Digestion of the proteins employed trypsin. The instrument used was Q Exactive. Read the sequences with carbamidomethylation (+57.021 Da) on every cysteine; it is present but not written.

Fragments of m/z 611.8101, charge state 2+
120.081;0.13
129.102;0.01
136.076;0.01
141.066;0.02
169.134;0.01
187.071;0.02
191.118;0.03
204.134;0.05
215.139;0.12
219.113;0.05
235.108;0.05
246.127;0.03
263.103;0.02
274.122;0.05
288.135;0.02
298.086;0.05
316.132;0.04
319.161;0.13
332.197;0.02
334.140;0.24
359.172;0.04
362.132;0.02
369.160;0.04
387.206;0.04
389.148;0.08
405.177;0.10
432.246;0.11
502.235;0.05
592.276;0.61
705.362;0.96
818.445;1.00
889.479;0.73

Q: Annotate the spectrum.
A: 204.134 y2 +GK | 319.161 y3 +D | 432.246 y4 +L | 592.276 y5 +C | 705.362 y6 +L | 818.445 y7 +L | 889.479 y8 +A | 187.071 b2 +AD | 334.140 b3 +F | 405.177 b4 +A | 129.102 y1-H2O | 316.132 b3-H2O | 191.118 internal FA-CO | 219.113 internal FA | 235.108 internal DF-CO | 246.127 internal LC-CO | 263.103 internal DF | 274.122 internal LC | 332.197 internal FAL | 387.206 internal LLC | 389.148 internal CLD | 502.235 internal LCLD | 120.081 imm(F)

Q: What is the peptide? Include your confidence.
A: ADFALLCLDGK
Confidence: high
Not ruled out: none close

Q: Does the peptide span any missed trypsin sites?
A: The peptide contains none.

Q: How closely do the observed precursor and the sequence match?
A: Computed m/z 611.8105, giving -0.6 ppm error.